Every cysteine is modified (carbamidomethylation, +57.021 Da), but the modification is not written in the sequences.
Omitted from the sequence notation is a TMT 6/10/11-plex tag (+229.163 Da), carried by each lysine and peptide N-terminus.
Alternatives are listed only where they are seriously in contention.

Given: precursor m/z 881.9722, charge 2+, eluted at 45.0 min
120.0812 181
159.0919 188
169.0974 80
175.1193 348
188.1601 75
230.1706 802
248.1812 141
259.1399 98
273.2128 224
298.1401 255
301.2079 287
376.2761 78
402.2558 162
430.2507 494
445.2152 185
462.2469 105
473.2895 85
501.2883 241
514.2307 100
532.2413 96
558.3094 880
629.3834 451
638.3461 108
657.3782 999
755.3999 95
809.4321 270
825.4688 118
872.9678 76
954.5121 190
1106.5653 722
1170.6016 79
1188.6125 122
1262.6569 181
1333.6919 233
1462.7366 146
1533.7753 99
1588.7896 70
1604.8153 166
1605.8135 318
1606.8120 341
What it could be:
* AEAGVPAEFSIWTR	0.99
Mods: only the fixed ones; Chemical formula: C78[13C]4H124N19[15N]O23; Precursor mass error: +2.6 ppm; Bonds covered: 10 of 13; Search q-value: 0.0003; Source protein: Filamin-A (FLNA, P21333); Species: Homo sapiens; Precursor neutral mass: 1761.930 Da
What each peak is:
imm F	120.0812
imm W	159.0919
internal PA	169.0974
y(1)	175.1193
intact tag	230.1706
y(2)-NH3	259.1399
a(1)	273.2128
internal PAE	298.1401
b(1)	301.2079
a(2)	402.2558
b(2)	430.2507
y(3)	462.2469
a(3)	473.2895
b(3)	501.2883
internal PAEFS	532.2413
b(4)	558.3094
a(5)	629.3834
b(5)	657.3782
y(6)	809.4321
b(7)	825.4688
precursor-H2O^2+	872.9678
b(8)	954.5121
y(9)	1106.5653
b(10)-H2O	1170.6016
b(10)	1188.6125
y(11)	1262.6569
y(12)	1333.6919
y(13)	1462.7366

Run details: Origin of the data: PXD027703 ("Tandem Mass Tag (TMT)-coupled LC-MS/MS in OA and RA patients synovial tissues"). Sample organism: Homo sapiens. The proteins had been digested by trypsin. MS/MS on Q Exactive, fragmentation by HCD.